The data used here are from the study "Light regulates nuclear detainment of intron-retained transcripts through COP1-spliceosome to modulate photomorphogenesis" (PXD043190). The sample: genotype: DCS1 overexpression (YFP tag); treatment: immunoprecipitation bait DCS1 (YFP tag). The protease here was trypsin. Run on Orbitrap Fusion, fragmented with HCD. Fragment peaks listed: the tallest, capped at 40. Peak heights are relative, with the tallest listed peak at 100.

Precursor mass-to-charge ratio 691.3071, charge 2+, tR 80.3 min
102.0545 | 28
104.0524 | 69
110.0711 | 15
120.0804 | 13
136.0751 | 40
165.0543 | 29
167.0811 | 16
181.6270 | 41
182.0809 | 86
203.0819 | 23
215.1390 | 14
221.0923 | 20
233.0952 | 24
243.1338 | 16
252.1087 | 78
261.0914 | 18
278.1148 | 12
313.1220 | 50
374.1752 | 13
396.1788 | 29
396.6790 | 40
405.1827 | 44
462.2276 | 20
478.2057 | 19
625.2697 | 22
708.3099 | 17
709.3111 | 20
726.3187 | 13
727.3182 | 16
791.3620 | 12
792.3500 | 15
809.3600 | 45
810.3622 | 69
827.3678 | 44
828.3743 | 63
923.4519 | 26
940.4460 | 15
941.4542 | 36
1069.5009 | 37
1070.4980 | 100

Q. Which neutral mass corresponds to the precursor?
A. Taking the proton mass 1.00728 off the m/z and then multiplying by 2 gives 1380.600 Da.

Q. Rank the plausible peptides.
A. HNPEFTTIEMY
Est. probability: 99%

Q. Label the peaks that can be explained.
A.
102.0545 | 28 [imm E]
104.0524 | 69 [imm M]
110.0711 | 15 [imm H]
120.0804 | 13 [imm F]
136.0751 | 40 [imm Y]
165.0543 | 29 [unknown]
167.0811 | 16 [unknown]
181.6270 | 41 [unknown]
182.0809 | 86 [y1]
203.0819 | 23 [unknown]
215.1390 | 14 [int. TI]
221.0923 | 20 [unknown]
233.0952 | 24 [int. EM-CO]
243.1338 | 16 [int. IE]
252.1087 | 78 [b2]
261.0914 | 18 [int. EM]
278.1148 | 12 [unknown]
313.1220 | 50 [y2]
374.1752 | 13 [int. IEM]
396.1788 | 29 [unknown]
396.6790 | 40 [unknown]
405.1827 | 44 [b7-H2O++]
462.2276 | 20 [unknown]
478.2057 | 19 [b4]
625.2697 | 22 [b5]
708.3099 | 17 [b6-H2O]
709.3111 | 20 [unknown]
726.3187 | 13 [b6]
727.3182 | 16 [unknown]
791.3620 | 12 [unknown]
792.3500 | 15 [unknown]
809.3600 | 45 [b7-H2O]
810.3622 | 69 [unknown]
827.3678 | 44 [b7]
828.3743 | 63 [unknown]
923.4519 | 26 [unknown]
940.4460 | 15 [b8]
941.4542 | 36 [unknown]
1069.5009 | 37 [b9]
1070.4980 | 100 [unknown]

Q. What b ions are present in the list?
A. b2, b4, b5, b6, b7, b8 and b9.

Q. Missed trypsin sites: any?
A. None.